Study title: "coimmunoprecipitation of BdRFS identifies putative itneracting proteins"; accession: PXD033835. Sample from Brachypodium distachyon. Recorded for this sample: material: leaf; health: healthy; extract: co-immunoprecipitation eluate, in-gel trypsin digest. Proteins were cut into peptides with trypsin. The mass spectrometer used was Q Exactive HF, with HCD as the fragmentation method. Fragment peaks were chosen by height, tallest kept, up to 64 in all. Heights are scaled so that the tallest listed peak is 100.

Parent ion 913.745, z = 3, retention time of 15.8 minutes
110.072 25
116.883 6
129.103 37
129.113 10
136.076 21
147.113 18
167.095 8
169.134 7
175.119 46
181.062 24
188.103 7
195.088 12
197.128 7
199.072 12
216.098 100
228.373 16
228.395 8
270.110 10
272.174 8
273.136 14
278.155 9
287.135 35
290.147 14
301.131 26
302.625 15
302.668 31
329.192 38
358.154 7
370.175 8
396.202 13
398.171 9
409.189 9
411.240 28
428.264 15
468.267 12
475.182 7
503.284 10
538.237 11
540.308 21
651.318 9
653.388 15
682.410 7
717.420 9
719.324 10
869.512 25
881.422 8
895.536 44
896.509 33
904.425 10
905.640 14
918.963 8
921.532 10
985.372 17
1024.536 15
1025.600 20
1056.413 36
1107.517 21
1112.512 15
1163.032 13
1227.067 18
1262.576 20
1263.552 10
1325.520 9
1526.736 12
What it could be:
- SQAETGEIKGHYLN[Ammonia-loss]ATAGTC[Carbamidomethyl]EEMMK [very low, 35%]
- something unlisted [moderate, 65%]
Peaks accounted for:
immonium H 110.072
y1-H2O+ 129.103
immonium Y 136.076
y1+ 147.113
a2+ 188.103
b2-NH3+ 199.072
b2+ 216.098
b3-NH3+ 270.110
y2+ 278.155
b3+ 287.135
int(GHY) 358.154
b4-H2O+ 398.171
y3+ 409.189
y4+ 538.237
b12++ 651.318
y8+ 985.372
y9+ 1056.413
y22++ 1227.067
y23++ 1262.576
y12+ 1325.520